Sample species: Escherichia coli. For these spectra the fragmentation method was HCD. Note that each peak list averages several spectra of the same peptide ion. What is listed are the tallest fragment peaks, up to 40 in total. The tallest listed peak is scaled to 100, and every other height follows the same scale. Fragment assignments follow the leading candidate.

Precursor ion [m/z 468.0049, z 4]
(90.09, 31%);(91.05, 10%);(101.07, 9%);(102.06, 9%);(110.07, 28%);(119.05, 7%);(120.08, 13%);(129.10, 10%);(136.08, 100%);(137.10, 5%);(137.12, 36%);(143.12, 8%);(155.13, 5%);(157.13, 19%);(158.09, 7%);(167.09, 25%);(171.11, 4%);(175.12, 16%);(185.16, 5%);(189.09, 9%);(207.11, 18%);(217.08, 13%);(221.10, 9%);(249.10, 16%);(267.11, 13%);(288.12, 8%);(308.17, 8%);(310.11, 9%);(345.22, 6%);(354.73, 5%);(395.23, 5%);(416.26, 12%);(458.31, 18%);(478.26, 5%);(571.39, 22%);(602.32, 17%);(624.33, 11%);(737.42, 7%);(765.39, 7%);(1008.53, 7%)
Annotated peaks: [(136.08, "Y immonium"), (110.07, "H immonium"), (602.32, "y6"), (175.12, "y1"), (416.26, "y4"), (102.06, "E immonium"), (101.07, "Q immonium"), (143.12, "a1"), (765.39, "y7"), (158.09, "y1-17"), (171.11, "b1")]
Proposed peptides:
  [Carbamidomethyl]-IAIIHDKQQYGEGLAR (45%)
  IAIIH[Carbamidomethyl]DKQQYGEGLAR (20%)
  IAIIHDK[Carbamidomethyl]QQYGEGLAR (15%)
From protein: Leucine-specific-binding protein (livK, P04816)